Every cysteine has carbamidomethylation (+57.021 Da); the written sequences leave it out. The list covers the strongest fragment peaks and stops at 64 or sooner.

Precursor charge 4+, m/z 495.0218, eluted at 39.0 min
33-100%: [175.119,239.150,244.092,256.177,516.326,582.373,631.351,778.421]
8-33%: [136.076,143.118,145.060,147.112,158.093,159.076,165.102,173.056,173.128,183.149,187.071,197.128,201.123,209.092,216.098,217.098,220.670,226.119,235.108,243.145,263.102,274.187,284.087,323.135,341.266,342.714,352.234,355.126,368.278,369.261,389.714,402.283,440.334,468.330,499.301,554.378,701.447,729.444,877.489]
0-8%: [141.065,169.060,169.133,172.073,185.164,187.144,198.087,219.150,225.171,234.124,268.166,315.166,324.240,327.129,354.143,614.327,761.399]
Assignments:
145.060  internal-GD-CO
158.093  y1-NH3
159.076  internal-DA-CO
173.056  internal-GD
175.119  y1
187.071  internal-DA
235.108  internal-FD-CO
239.150  b2-NH3
243.145  internal-NK
244.092  internal-GDA
256.177  b2
263.102  internal-FD
274.187  y2
341.266  a3
352.234  b3-NH3
369.261  b3
389.714  y6 2+
402.283  y3
440.334  a4
468.330  b4
499.301  y4-NH3
516.326  y4
554.378  a5
582.373  b5
614.327  y5-NH3
631.351  y5
701.447  a6
729.444  b6
761.399  y6-NH3
778.421  y6
877.489  y7
Hits:
* VRIVNFQGDAVFDNKVR, 99%
Modified residues: none
Molecular formula: C88H141N27O25
Calculated monoisotopic mass: 1976.0592 Da
Precursor mass error: -0.6 ppm
Bond coverage: 12 of 16
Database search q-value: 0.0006
Residues whose order the peaks leave open: V1-R2, Q7-A10

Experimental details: Protein cleavage by trypsin. The fragments were produced by HCD.